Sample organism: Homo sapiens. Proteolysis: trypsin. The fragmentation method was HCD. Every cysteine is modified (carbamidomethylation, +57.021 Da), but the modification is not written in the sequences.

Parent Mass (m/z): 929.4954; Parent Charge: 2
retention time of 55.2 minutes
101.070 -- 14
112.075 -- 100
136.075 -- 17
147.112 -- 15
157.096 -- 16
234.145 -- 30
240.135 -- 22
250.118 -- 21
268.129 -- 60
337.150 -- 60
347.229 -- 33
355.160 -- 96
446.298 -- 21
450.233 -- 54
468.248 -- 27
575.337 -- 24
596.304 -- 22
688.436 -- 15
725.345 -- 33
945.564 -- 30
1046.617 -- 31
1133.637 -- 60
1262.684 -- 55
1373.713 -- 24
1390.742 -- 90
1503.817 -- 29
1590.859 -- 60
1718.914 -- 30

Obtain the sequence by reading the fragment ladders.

Taking the precursor at m/z 929.4954 with its charge of 2+, we get a neutral mass of 1856.976 Da.

y ions, from the C-terminus, starting at water plus a proton (19.018):
y1 147.112: +128.094 = K
y2 234.145: +87.033 = S
y3 347.229: +113.084 = L/I
y4 446.298: +99.069 = V
y5 575.337: +129.039 = E
y(n) 945.564: +370.227 = a gap (residues unknown)
y(n) 1046.617: +101.053 = T
y(n) 1133.637: +87.020 = S
y(n) 1262.684: +129.047 = E
y(n) 1390.742: +128.058 = Q
y(n) 1503.817: +113.075 = L/I
y(n) 1590.859: +87.042 = S
y(n) 1718.914: +128.055 = Q
Between the last y ion and the whole peptide (MH+): 139.07 = P with the terminal +42.01

The b ions, taken from the N-terminus, build up from a proton (1.007):
b(n) 268.129: +267.122 = a gap (residues unknown)
b(n) 355.160: +87.031 = S
b(n) 468.248: +113.088 = L/I
b(n) 596.304: +128.056 = Q
b(n) 725.345: +129.041 = E

That gives (+42.01)-PQSLQEST[370.227]EVLSK; these steps do not settle the rest. Mass does not tell L from I, so L stands for either.

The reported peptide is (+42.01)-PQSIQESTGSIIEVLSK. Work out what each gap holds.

370.227: GSII, 370.222 by calculation
Peptide mass: 1856.973 Da (calculated).

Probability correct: 0.99
Matched peaks: imm. Q 101.07; a1 112.08; y1 147.11; y2 234.15; a2 240.14; b2-H2O 250.12; b2 268.13; b3-H2O 337.15; y3 347.23; b3 355.16; y4 446.30; b4-H2O 450.23; b4 468.25; y5 575.34; b5 596.30; b6 725.35; y9 945.56; y10 1046.62; y11 1133.64; y12 1262.68; y13-NH3 1373.71; y13 1390.74; y14 1503.82; y15 1590.86; y16 1718.91